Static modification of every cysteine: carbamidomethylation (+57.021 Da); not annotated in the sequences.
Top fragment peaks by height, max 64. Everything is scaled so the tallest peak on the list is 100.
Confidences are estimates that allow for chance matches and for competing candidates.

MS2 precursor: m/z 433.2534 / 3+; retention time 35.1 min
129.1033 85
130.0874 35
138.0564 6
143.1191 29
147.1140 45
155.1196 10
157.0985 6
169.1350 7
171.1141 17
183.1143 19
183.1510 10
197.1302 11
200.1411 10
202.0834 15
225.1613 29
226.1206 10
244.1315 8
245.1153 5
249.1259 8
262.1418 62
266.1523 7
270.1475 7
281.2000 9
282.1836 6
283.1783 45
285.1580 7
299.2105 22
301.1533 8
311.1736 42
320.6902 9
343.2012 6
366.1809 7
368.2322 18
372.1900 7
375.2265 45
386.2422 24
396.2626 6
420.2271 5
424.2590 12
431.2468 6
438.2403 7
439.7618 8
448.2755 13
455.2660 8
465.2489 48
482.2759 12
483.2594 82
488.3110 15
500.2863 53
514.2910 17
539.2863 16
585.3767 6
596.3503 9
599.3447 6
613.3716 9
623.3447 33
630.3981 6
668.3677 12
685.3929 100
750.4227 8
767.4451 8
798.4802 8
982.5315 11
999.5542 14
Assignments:
* 147.1140 = y1
* 262.1418 = y2
* 375.2265 = y3
* 488.3110 = y4
* 685.3929 = y6
* 343.2012 = y6(2+)
* 798.4802 = y7
* 999.5542 = y9
* 200.1411 = b2
* 299.2105 = b3
* 386.2422 = b4
* 500.2863 = b5
* 613.3716 = b6
* 129.1033 = y1-H2O
* 130.0874 = y1-NH3
* 244.1315 = y2-H2O
* 245.1153 = y2-NH3
* 668.3677 = y6-NH3
* 982.5315 = y9-NH3
* 183.1143 = b2-NH3
* 281.2000 = b3-H2O
* 282.1836 = b3-NH3
* 368.2322 = b4-H2O
* 482.2759 = b5-H2O
* 483.2594 = b5-NH3
* 596.3503 = b6-NH3
* 585.3767 = a6
* 143.1191 = int(AV-CO)
* 169.1350 = int(T(-h2o)L-CO)
* 171.1141 = int(AV)
* 197.1302 = int(T(-h2o)L)
* 202.0834 = int(SN)
* 301.1533 = int(VSN)
* 311.1736 = int(INT(-h2o))
* 372.1900 = int(AVSN)
* 424.2590 = int(INT(-h2o)L)
First choice: KAVSNINT(-h2o)LLDK
Est. probability: 90%
PTMs: dehydration on T8
Calculated mass: 1296.7402 Da
Precursor mass error: -1.4 ppm
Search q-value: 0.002
Precursor neutral mass: 1296.738 Da
Order not shown by the fragments: K1-A2, N7-T8

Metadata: The protease used was trypsin. Which instrument and fragmentation? Orbitrap Exploris 480 and HCD.